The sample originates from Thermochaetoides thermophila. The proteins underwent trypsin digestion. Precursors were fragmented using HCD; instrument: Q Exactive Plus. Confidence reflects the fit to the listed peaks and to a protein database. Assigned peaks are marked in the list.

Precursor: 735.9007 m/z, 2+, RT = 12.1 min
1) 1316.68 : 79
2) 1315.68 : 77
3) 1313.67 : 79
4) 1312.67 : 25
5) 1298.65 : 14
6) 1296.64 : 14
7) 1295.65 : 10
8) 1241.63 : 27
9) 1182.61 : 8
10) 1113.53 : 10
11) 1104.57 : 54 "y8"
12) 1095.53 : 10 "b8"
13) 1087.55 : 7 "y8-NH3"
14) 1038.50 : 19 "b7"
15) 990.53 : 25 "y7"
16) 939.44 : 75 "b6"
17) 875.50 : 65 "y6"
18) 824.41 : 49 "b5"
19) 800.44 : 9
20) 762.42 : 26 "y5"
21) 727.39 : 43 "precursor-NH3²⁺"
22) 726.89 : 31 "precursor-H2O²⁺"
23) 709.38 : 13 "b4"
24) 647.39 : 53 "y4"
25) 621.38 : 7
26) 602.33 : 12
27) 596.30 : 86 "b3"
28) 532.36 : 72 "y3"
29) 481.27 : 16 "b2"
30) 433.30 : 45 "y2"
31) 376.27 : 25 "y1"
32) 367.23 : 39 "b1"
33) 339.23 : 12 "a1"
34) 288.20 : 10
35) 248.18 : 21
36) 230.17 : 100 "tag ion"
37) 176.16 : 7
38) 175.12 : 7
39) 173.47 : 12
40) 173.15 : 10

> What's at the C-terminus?
Residue: lysine (K).

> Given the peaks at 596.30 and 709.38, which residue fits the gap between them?
Difference 113.08, in line with leucine or isoleucine (L/I) (residue mass 113.08).

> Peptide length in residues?
Residues: 9.

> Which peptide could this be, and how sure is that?
1. [TMT6plex]-HNDLDDVGK[TMT6plex], 99%

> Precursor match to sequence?
m/z calculated: 735.9013. Resulting error: -0.8 ppm.

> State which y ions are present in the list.
y1, y2, y3, y4, y5, y6, y7 and y8.

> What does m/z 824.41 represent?
Assignment for m/z 824.41: b5, i.e. the first 5 residues (HNDLD), charge 1+.

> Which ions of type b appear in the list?
b1, b2, b3, b4, b5, b6, b7 and b8.